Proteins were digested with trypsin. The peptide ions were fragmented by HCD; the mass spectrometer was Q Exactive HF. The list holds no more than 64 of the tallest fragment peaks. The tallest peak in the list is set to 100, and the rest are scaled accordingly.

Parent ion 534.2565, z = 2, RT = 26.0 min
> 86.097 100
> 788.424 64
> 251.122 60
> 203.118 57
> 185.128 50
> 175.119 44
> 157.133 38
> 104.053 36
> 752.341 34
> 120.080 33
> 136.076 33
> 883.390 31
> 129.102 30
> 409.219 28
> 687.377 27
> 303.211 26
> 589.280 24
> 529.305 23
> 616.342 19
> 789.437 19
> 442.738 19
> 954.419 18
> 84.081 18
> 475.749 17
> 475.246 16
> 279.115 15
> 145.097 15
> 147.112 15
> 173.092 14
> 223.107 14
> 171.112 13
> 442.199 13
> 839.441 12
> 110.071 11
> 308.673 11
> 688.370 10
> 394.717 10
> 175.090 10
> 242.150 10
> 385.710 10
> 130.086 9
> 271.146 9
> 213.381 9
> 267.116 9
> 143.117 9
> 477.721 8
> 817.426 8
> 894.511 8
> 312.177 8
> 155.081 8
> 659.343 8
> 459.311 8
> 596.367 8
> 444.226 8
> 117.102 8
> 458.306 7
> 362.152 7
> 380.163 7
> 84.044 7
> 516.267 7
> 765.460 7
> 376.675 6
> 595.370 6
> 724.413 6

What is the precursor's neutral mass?
Neutral mass: 1066.498 Da; formula: (m/z − 1.00728) × 2.

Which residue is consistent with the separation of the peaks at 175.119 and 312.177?
A gap of 137.058 fits histidine (H), residue mass 137.059.

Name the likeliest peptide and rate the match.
{"IAMYNYHR": "99%"}

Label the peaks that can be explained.
immonium L/I at 86.10; immonium M at 104.05; immonium H at 110.07; immonium Y at 136.08; a(2) at 157.13; y(1) at 175.12; b(2) at 185.13; y(2) at 312.18; y(5)^2+ at 376.68; y(6)^2+ at 442.20; y(3) at 475.25; y(7)^2+ at 477.72; y(4) at 589.28; y(5) at 752.34; y(6) at 883.39; y(7) at 954.42

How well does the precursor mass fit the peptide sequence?
The theoretical m/z is 534.2582, which gives an error of -3.2 ppm.